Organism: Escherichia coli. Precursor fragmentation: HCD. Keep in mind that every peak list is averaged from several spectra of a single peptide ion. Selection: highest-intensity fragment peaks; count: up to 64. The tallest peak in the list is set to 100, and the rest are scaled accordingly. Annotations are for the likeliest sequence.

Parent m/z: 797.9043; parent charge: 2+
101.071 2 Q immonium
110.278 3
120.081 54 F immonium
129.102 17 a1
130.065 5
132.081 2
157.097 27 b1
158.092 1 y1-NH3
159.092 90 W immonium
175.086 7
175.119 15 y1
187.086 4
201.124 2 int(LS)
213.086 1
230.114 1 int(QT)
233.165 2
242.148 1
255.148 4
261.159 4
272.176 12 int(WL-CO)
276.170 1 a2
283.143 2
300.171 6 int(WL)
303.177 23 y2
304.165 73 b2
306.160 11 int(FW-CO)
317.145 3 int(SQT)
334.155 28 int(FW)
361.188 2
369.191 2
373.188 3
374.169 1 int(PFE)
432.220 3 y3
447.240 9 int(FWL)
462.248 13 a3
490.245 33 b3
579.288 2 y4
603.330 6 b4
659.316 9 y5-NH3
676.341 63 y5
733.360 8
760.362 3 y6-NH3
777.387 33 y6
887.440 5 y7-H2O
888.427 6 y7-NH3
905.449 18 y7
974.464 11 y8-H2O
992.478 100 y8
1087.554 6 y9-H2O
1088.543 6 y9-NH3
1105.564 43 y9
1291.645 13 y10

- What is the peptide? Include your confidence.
  [+43.0058]-LFWLSQTPFEQR
Probability: 99%

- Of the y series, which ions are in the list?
  y1, y2, y3, y4, y5, y6, y7, y8, y9 and y10.

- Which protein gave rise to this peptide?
  Catalase HPII (katE, P21179), residues 510 to 521.

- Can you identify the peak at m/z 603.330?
  Identity of m/z 603.330: b4 - the first 4 residues (LFWL), charge 1+.

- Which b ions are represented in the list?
  b1, b2, b3 and b4.